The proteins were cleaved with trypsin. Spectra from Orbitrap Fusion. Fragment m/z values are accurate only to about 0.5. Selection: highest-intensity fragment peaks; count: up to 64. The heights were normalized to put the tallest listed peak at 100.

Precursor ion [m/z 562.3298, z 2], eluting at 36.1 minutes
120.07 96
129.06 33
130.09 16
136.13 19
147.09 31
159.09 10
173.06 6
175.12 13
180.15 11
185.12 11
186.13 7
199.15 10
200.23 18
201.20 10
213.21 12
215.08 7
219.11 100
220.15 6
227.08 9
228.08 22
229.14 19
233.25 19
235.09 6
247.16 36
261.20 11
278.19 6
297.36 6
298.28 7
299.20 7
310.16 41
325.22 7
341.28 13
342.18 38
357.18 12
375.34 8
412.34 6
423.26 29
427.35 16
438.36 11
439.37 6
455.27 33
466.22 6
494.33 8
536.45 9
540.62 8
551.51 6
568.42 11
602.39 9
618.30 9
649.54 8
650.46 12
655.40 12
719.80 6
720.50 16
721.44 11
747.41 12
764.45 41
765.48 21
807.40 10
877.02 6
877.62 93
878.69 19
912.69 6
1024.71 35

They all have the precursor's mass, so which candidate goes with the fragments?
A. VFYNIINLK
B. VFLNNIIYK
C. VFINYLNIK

B
Matched b and y ions stand at 5 for A, 11 for B and 8 for C.

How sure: high
Peak annotations: a2 (219.11), immonium F (120.07), y7 (877.62), y2 (310.16), y6 (764.45), b3-H2O (342.18), b2 (247.16), y8 (1024.71), y1-H2O (129.06), y1 (147.09), y3 (423.26), y6 isotope (765.48), immonium Y (136.13), y7 isotope (878.69), y6-NH3 (747.41), y5 (650.46), y4 (536.45)